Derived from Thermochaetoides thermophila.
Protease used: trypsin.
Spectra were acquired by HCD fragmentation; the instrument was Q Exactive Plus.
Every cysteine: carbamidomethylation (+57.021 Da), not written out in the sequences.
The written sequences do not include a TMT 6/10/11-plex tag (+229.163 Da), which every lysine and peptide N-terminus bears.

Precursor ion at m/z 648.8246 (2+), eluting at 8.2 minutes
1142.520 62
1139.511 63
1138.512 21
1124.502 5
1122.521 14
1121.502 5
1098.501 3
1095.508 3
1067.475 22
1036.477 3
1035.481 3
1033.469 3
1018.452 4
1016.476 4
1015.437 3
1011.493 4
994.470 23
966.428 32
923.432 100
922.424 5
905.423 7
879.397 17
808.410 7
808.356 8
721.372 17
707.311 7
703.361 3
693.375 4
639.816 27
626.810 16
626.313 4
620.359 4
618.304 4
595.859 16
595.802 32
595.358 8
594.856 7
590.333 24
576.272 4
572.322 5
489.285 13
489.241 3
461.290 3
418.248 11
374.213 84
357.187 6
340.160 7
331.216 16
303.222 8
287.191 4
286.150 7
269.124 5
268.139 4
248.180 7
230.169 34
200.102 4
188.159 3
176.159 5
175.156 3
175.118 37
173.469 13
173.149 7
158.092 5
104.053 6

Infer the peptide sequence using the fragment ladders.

The neutral mass calculated from the precursor m/z 648.8246 and charge 2+ is 1295.635 Da.

Starting from water plus a proton (19.018), the y series reads from the C-terminus:
y1 175.118: +156.100 = R
y3 374.213: +199.095 = possibly A + Q (order not shown)
y4 489.241: +115.028 = D
y5 576.272: +87.031 = S
y6 707.311: +131.039 = M
y7 808.356: +101.045 = T
y8 879.397: +71.041 = A
y9 966.428: +87.031 = S
Gap between the last y ion and the whole peptide (MH+): 330.21 = T with the terminal +229.16

b ladder from the N-terminus, baseline proton = 1.007:
b1 331.216: +330.209 = T with the terminal +229.16
b2 418.248: +87.032 = S
b3 489.285: +71.037 = A
b4 590.333: +101.048 = T
b5 721.372: +131.039 = M
b6 808.410: +87.038 = S
b7 923.432: +115.022 = D
b8 994.470: +71.038 = A
b9 1122.521: +128.051 = Q
(MH+ - H2O) less the final b ion: 156.11 = R

It matches TSATMSDAQR, which is 1295.634 Da by calculation.

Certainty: very strong, 99%
Annotation: 175.118 (y(1)), 374.213 (y(3)), 489.241 (y(4)), 576.272 (y(5)), 707.311 (y(6)), 808.356 (y(7)), 879.397 (y(8)), 966.428 (y(9)), 331.216 (b(1)), 418.248 (b(2)), 489.285 (b(3)), 590.333 (b(4)), 721.372 (b(5)), 808.410 (b(6)), 923.432 (b(7)), 994.470 (b(8)), 1122.521 (b(9)), 158.092 (y(1)-17), 286.150 (y(2)-17), 357.187 (y(3)-17), 572.322 (b(4)-18), 703.361 (b(5)-18), 905.423 (b(7)-18), 303.222 (a(1)), 461.290 (a(3)), 693.375 (a(5)), 639.816 (precursor-18^2), 200.102 (internal AQ), 104.053 (immonium M), 230.169 (tag ion)